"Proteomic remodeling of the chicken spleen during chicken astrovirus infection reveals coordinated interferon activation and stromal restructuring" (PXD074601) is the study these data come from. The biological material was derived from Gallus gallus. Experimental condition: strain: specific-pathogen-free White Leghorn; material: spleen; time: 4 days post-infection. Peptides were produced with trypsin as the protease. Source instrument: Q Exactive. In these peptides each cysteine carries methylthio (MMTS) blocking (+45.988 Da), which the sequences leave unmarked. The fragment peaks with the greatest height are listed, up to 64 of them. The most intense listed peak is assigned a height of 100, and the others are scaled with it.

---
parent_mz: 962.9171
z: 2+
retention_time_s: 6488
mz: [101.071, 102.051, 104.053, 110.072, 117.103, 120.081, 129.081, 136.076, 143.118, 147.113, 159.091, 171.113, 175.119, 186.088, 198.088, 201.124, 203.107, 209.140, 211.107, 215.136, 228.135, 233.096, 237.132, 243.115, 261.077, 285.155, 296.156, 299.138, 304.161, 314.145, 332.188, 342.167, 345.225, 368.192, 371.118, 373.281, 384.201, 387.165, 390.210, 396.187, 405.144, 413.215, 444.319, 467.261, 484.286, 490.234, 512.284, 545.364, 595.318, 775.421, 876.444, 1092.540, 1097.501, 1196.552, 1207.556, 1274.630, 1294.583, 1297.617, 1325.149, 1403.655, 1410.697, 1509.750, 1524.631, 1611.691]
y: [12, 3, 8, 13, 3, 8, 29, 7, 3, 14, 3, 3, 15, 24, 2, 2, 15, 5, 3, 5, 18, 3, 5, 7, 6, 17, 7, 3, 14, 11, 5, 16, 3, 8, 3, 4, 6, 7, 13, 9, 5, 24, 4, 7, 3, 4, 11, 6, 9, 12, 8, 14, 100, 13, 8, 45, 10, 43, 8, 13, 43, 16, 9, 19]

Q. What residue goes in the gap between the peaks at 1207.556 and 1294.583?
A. The gap equals 87.027 and corresponds to serine (S), which has a residue mass of 87.032.

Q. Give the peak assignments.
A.
- y1, 147.113
- y3, 373.281
- y4, 444.319
- y5, 545.364
- y7, 775.421
- y9, 1092.540
- y10, 1207.556
- y11, 1294.583
- y13, 1524.631
- y14, 1611.691
- b3, 186.088
- b4, 314.145
- a2, 101.071
- immonium M, 104.053
- immonium W, 159.091

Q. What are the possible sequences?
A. GAGQSDDSDMWDDTALIK (almost certain, 99%)
Apparently also in the isolation window: VQNAVITVPAYFNDSQR (2+, m/z 961.49): y1 175.119, b2 228.135, y3 390.210, b4 413.215, b5 512.284, y9 1097.501, y11 1297.617, y12 1410.697